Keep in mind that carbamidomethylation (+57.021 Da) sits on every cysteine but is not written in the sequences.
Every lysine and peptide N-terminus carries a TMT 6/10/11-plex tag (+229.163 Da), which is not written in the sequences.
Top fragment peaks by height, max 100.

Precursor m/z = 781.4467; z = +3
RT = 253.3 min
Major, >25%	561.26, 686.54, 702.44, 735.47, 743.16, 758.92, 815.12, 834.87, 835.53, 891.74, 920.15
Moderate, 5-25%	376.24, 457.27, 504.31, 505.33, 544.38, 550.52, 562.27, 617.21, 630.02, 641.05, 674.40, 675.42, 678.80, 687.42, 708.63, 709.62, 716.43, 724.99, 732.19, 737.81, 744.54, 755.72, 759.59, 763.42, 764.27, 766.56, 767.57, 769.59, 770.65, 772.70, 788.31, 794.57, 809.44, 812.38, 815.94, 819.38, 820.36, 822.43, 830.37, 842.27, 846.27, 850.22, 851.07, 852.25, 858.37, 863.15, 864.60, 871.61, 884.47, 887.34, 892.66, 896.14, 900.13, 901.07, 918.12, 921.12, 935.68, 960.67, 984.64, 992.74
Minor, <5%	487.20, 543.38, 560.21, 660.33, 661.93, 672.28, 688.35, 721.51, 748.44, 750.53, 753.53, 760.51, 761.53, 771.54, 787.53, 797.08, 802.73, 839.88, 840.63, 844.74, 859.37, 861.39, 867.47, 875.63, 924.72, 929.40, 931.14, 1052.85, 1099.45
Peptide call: AGVPCGIMDQLIALLGQK (99%)
Elemental formula: C98[13C]8H182N24[15N]2O28S2
Theoretical neutral mass: 2341.3267 Da
Error: -3.6 ppm
Share of listed intensity explained: 45%
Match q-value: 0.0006
Source protein: Galactokinase (Galk1, A0A8I6ARU6)
Location: 178-195
Protein's organism: Rattus norvegicus
Neutral mass: 2341.318 Da
Peptide ends: one end was not made by the enzyme
Order not shown by the fragments: A1-V3, P4-C5, G6-I7, M8-L11
Identified fragments: 376.24 = y1+ +K; 504.31 = y2+ +Q; 561.26 = y3+ +G; 674.40 = y4+ +L; 787.53 = y5+ +L; 815.12 = y13++; 457.27 = b3+ +AGV; 884.47 = b7+; 686.54 = b11++; 743.16 = b12++ +I; 834.87 = b14++ +AL; 891.74 = b15++ +L; 920.15 = b16++ +G; 769.59 = b13-H2O++ or y5-H2O+; 505.33 = y2+ isotope; 562.27 = y3+ isotope; 675.42 = y4+ isotope

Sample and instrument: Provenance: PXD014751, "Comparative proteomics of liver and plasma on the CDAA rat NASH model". Source species: Rattus norvegicus. The sample: strain: Han Wistar (RjHan:WI); time: 12 weeks on diet; diet: CDAA and CSAA animals mixed in one TMT plex. Enzymatic digestion was performed using trypsin. The peptide ions were fragmented by CID; the mass spectrometer was Orbitrap Fusion Lumos. Fragment tolerance: 0.5 m/z.